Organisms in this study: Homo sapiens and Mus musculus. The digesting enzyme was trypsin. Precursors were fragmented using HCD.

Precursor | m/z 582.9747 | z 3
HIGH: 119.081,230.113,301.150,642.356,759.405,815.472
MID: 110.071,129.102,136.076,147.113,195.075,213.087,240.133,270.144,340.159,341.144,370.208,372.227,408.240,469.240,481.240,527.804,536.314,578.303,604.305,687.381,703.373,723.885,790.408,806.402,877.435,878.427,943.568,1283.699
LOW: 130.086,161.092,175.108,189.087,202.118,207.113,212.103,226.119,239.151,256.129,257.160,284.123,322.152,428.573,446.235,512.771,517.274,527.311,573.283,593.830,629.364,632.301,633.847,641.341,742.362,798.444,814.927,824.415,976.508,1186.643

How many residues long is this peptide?
The peptide is 16 residues long.

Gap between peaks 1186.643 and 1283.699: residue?
The difference is 97.056, which corresponds to proline (P), residue mass 97.053.

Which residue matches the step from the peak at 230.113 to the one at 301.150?
They sit 71.037 apart, and that matches alanine (A) (residue mass 71.037).

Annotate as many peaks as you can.
  129.102 y1-H2O
  130.086 y1-NH3
  136.076 immonium Y
  147.113 y1
  202.118 a2
  212.103 b2-H2O
  213.087 b2-NH3
  230.113 b2
  256.129 internal PGT
  257.160 internal QK
  284.123 b3-NH3
  301.150 b3
  341.144 internal PDQ
  408.240 y8^2+
  469.240 internal PDQK
  527.311 y10-H2O^2+
  527.804 y10-NH3^2+
  536.314 y10^2+
  593.830 y11^2+
  633.847 y12-NH3^2+
  642.356 y12^2+
  723.885 y13^2+
  759.405 y14^2+
  798.444 y8-NH3
  814.927 y15-NH3^2+
  815.472 y8
  943.568 y9
  1186.643 y11
  1283.699 y12

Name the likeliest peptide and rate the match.
TQAYPDQKPGTSGLRK (99%)
Likely co-fragmented peptide: TSVSSVSASPSR, 2+, precursor 582.79. Ions: b2 189.087, y4 446.235, y5 517.274, y6 604.305, y7 703.373, y8 790.408, y9 877.435, y10 976.508